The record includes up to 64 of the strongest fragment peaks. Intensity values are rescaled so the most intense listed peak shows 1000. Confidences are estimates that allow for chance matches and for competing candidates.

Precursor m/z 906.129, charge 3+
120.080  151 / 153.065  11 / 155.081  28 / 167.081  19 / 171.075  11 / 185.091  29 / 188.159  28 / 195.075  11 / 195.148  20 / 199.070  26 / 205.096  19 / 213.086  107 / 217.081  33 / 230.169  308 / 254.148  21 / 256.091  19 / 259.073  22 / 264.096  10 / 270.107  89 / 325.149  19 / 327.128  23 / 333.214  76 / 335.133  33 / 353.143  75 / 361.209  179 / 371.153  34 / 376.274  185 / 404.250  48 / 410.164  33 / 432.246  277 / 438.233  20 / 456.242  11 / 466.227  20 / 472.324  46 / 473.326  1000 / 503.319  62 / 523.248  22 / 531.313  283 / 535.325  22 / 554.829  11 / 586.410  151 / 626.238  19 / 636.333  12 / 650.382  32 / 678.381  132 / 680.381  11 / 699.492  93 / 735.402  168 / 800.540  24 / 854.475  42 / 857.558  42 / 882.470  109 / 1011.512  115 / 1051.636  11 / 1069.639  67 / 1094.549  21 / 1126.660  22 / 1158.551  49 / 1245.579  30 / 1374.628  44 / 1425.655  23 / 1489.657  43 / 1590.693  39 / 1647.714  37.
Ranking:
1. [TMT6plex]-MAVFGFEM[Oxidation]SEDTGPDGTLLPK[TMT6plex] (90%)
Elemental formula: C115[13C]8H192N24[15N]2O38S2; Explained intensity: 90%; Bonds covered: 19 of 20; Source protein: Major vault protein (Mvp, Q62667); Residues: 601-621; Species: Rattus norvegicus; Residues whose order the peaks leave open: P14-D15
Fragment assignments: 376.274 [y1], 473.326 [y2], 586.410 [y3], 699.492 [y4], 800.540 [y5], 857.558 [y6], 1069.639 [y8], 535.325 [y8^2+], 1126.660 [y9], 361.209 [b1], 432.246 [b2], 531.313 [b3], 678.381 [b4], 735.402 [b5], 882.470 [b6], 1011.512 [b7], 1158.551 [b8], 1245.579 [b9], 1374.628 [b10], 1489.657 [b11], 1590.693 [b12], 1647.714 [b13], 1051.636 [y8-H2O], 554.829 [y9-H2O^2+], 1094.549 [b8-CH4SO], 1425.655 [b11-CH4SO], 333.214 [a1], 404.250 [a2], 503.319 [a3], 650.382 [a4], 854.475 [a6], 155.081 [internal GP], 185.091 [internal PD-CO], 199.070 [internal SE-H2O], 205.096 [internal FG], 213.086 [internal PD], 217.081 [internal SE], 270.107 [internal GPD], 327.128 [internal GPDG], 371.153 [internal DTGP], 120.080 [imm. F], 230.169 [cleaved tag]

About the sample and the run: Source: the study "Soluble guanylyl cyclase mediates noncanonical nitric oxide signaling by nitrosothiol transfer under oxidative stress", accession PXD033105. Species listed for the study: Mus musculus and Rattus norvegicus. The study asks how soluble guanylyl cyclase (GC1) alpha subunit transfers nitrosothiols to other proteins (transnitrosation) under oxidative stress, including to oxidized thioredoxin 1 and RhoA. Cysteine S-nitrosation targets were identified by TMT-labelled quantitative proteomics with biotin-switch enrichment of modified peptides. Proteolysis: trypsin. These spectra were measured on Q Exactive HF.